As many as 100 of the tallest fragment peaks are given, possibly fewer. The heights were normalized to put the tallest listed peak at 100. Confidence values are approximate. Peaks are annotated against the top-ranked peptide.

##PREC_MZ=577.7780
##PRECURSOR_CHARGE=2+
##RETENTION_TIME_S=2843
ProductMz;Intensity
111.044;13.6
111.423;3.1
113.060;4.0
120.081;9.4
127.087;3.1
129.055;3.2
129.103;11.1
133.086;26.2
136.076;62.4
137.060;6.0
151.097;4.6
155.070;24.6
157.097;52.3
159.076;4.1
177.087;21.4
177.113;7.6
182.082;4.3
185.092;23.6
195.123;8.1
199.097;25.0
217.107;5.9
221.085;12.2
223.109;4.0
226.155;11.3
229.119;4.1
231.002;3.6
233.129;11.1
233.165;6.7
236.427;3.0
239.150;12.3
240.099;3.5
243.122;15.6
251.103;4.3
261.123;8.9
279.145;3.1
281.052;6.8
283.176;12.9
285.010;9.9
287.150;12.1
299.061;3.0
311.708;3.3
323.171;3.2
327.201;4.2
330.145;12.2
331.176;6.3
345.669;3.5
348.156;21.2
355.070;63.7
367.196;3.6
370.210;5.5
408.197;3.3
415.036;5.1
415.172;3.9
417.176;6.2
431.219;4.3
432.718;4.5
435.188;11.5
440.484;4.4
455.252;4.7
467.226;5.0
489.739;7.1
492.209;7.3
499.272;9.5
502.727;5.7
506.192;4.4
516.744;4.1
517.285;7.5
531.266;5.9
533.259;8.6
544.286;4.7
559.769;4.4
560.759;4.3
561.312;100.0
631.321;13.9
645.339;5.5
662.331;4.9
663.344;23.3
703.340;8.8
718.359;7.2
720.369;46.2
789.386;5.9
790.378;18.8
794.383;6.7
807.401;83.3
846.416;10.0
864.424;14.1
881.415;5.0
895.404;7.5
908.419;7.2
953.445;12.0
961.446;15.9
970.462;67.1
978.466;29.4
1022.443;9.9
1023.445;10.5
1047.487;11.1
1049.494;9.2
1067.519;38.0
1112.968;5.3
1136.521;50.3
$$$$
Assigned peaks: imm. F = 120.081 | imm. Y = 136.076 | a2+ = 157.097 | y2-H2O+ = 159.076 | y2+ = 177.087 | b2+ = 185.092 | internal YS-CO = 223.109 | internal PK = 226.155 | internal PY-CO = 233.129 | internal YS = 251.103 | internal PY = 261.123 | internal GPK = 283.176 | y6-H2O++ = 323.171 | b3-H2O+ = 330.145 | b3+ = 348.156 | internal SGPK = 370.210 | b4-H2O+ = 417.176 | b8++ = 432.718 | b4+ = 435.188 | b9++ = 489.739 | b5+ = 492.209 | b10++ = 533.259 | y6-H2O+ = 645.339 | y6+ = 663.344 | y7-NH3+ = 703.340 | y7+ = 720.369 | y8-H2O+ = 789.386 | y8-NH3+ = 790.378 | y8+ = 807.401 | b8-H2O+ = 846.416 | b8+ = 864.424 | y9-NH3+ = 953.445 | b9-NH3+ = 961.446 | y9+ = 970.462 | b9+ = 978.466 | b10-H2O+ = 1047.487 | y10+ = 1067.519
Sequences that fit:
1. SPYSGPKFNSA: 99%
Modifications: none; Monoisotopic mass: 1153.5404 Da; Error: +0.9 ppm; Intensity explained: 52%; Source protein: RNA-binding protein 39 (RBM39, Q14498); Location: 97-107; Order not fixed by the main ion series: P6-F8

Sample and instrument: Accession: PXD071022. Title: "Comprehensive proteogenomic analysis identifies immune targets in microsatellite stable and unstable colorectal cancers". The sample comes from Homo sapiens. Sample details: material: primary tumor tissue (large intestine); clinical group: mucinous adenocarcinoma; extract: HLA class I peptides (W6/32 immunoprecipitation). Protease digestion: not performed. Mass spectrometer: Orbitrap Ascend.